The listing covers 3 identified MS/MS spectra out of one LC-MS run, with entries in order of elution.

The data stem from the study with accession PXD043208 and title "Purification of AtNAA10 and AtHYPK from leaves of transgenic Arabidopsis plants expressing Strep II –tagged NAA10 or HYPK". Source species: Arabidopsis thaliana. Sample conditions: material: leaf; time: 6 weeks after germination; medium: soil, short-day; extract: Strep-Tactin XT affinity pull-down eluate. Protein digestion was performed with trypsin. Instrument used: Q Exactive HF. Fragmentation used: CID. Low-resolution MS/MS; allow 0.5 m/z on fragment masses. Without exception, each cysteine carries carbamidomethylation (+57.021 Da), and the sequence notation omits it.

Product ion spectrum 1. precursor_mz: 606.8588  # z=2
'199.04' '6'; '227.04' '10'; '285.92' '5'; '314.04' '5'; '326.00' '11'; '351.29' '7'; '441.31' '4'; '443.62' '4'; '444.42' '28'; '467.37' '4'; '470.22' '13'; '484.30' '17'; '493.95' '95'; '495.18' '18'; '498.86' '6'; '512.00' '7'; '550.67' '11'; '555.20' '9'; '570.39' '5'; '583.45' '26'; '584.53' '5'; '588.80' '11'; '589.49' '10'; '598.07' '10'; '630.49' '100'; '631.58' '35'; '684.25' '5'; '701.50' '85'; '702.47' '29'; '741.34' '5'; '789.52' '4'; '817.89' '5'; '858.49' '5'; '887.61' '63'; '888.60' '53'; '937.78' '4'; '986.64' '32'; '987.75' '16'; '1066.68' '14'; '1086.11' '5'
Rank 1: LIVWAPTREK 0.99
PTMs: none
Chemical formula: C57H93N15O14
Neutral mass: 1211.703 Da
Fragment matches:
'199.04' '6' [none]; '227.04' '10' [b2]; '285.92' '5' [none]; '314.04' '5' [none]; '326.00' '11' [none]; '351.29' '7' [y6++]; '441.31' '4' [none]; '443.62' '4' [none]; '444.42' '28' [y7++]; '467.37' '4' [none]; '470.22' '13' [none]; '484.30' '17' [a4]; '493.95' '95' [y8++]; '495.18' '18' [none]; '498.86' '6' [none]; '512.00' '7' [none]; '550.67' '11' [y9++]; '555.20' '9' [none]; '570.39' '5' [none]; '583.45' '26' [b5]; '584.53' '5' [b5 isotope]; '588.80' '11' [none]; '589.49' '10' [none]; '598.07' '10' [precursor-H2O++]; '630.49' '100' [y5]; '631.58' '35' [y5 isotope]; '684.25' '5' [none]; '701.50' '85' [y6]; '702.47' '29' [y6 isotope]; '741.34' '5' [none]; '789.52' '4' [none]; '817.89' '5' [none]; '858.49' '5' [none]; '887.61' '63' [y7]; '888.60' '53' [none]; '937.78' '4' [b8]; '986.64' '32' [y8]; '987.75' '16' [y8 isotope]; '1066.68' '14' [b9]; '1086.11' '5' [none]

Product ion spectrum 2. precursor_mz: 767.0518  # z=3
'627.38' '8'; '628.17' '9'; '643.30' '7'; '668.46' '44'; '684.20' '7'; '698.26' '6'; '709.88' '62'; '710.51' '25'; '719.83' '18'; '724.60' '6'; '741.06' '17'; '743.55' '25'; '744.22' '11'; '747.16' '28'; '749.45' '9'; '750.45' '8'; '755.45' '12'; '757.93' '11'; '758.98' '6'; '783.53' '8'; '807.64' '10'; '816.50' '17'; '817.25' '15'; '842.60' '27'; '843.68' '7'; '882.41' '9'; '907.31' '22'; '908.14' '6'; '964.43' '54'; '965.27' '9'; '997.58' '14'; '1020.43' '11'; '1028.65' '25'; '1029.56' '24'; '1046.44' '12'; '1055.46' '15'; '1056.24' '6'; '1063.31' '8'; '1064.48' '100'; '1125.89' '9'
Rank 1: ATAENEFVALKKDVDCAYVR 0.99
PTMs: only the fixed ones
Chemical formula: C100H159N27O33S
Neutral mass: 2298.134 Da
Fragment matches:
'627.38' '8' [y10++]; '628.17' '9' [none]; '643.30' '7' [none]; '668.46' '44' [y5]; '684.20' '7' [y11++]; '698.26' '6' [none]; '709.88' '62' [none]; '710.51' '25' [none]; '719.83' '18' [y12++]; '724.60' '6' [none]; '741.06' '17' [none]; '743.55' '25' [none]; '744.22' '11' [none]; '747.16' '28' [none]; '749.45' '9' [none]; '750.45' '8' [none]; '755.45' '12' [none]; '757.93' '11' [none]; '758.98' '6' [none]; '783.53' '8' [y6]; '807.64' '10' [b15-H2O++]; '816.50' '17' [b15++]; '817.25' '15' [none]; '842.60' '27' [y14++]; '843.68' '7' [none]; '882.41' '9' [y7]; '907.31' '22' [y15++]; '908.14' '6' [none]; '964.43' '54' [y16++]; '965.27' '9' [none]; '997.58' '14' [y8]; '1020.43' '11' [none]; '1028.65' '25' [y17++ or b10-H2O]; '1029.56' '24' [none]; '1046.44' '12' [b10]; '1055.46' '15' [none]; '1056.24' '6' [none]; '1063.31' '8' [b19++]; '1064.48' '100' [y18++]; '1125.89' '9' [none]

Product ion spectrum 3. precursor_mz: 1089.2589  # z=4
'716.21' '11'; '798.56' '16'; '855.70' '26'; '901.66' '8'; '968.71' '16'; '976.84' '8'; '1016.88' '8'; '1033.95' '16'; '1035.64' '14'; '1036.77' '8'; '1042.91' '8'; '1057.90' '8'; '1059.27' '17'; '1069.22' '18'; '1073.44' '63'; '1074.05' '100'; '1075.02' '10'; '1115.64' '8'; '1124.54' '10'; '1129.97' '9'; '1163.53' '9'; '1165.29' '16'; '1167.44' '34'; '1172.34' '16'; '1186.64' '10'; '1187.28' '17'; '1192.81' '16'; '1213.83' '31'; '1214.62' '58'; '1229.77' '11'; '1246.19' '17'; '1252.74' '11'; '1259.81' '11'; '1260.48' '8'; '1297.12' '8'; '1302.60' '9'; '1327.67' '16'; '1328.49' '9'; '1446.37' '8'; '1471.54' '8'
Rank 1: GCTM(ox)LHPGYGFLSENALFVEM(ox)CRDHGINFIGPNPDSIR 0.90
PTMs: oxidation on M4 and oxidation on M21
Chemical formula: C189H285N53O58S4
Neutral mass: 4353.006 Da
Fragment matches:
'716.21' '11' [b6]; '798.56' '16' [y7]; '855.70' '26' [y8]; '901.66' '8' [none]; '968.71' '16' [y9]; '976.84' '8' [none]; '1016.88' '8' [none]; '1033.95' '16' [none]; '1035.64' '14' [none]; '1036.77' '8' [none]; '1042.91' '8' [b27+++]; '1057.90' '8' [none]; '1059.27' '17' [none]; '1069.22' '18' [none]; '1073.44' '63' [none]; '1074.05' '100' [none]; '1075.02' '10' [none]; '1115.64' '8' [y10]; '1124.54' '10' [none]; '1129.97' '9' [b29+++]; '1163.53' '9' [none]; '1165.29' '16' [none]; '1167.44' '34' [b30+++]; '1172.34' '16' [y20++]; '1186.64' '10' [b31+++]; '1187.28' '17' [none]; '1192.81' '16' [none]; '1213.83' '31' [y32+++]; '1214.62' '58' [none]; '1229.77' '11' [y11]; '1246.19' '17' [none]; '1252.74' '11' [none]; '1259.81' '11' [none]; '1260.48' '8' [none]; '1297.12' '8' [y34+++]; '1302.60' '9' [y22++]; '1327.67' '16' [b35+++]; '1328.49' '9' [none]; '1446.37' '8' [none]; '1471.54' '8' [none]